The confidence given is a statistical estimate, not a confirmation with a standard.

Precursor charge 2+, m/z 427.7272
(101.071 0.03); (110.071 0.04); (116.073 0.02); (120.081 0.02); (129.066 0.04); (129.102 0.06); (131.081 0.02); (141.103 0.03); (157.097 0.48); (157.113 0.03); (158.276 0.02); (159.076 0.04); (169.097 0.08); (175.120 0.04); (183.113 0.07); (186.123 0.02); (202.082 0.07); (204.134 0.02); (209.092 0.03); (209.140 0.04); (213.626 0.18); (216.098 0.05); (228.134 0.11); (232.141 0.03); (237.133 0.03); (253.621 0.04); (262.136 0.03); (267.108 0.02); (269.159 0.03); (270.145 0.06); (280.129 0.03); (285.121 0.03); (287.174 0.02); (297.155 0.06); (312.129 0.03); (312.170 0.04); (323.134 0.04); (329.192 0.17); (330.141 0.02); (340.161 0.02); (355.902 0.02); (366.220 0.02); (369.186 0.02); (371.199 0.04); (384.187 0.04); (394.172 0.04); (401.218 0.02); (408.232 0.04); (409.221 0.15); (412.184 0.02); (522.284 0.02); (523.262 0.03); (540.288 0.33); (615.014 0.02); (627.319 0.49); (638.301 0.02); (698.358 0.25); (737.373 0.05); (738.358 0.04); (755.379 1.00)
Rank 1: VGASNPPGR
Confidence: 99%
Molecular formula: C35H59N13O12
Error: -0.9 ppm
Intensity explained: 80%
Backbone bonds with an ion: 8 of 8
Organism: Saccharomyces cerevisiae
Stretches of unproven order: none
Annotation:
y1 175.120
y2 232.141
y3 329.192
y4++ 213.626
y5 540.288
y6 627.319
y7 698.358
y8 755.379
b2 157.097
b3 228.134
y3-NH3 312.170
y4-H2O 408.232
y4-NH3 409.221
y5-NH3 523.262
y5-NH3++ 262.136
y8-H2O 737.373
y8-NH3 738.358
y8-H2O++ 369.186
b4-H2O 297.155
b5-NH3 412.184
a2 129.102
internal GA-CO 101.071
internal GA 129.066
internal AS-CO 131.081
internal AS 159.076
internal SN 202.082
internal GAS 216.098
internal GASN 330.141

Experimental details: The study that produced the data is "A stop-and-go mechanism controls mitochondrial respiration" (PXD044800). The analysed material came from Saccharomyces cerevisiae. Conditions of this sample: material: mitochondria. Protease for the digest: trypsin. What were the spectra measured on? Orbitrap Exploris 480.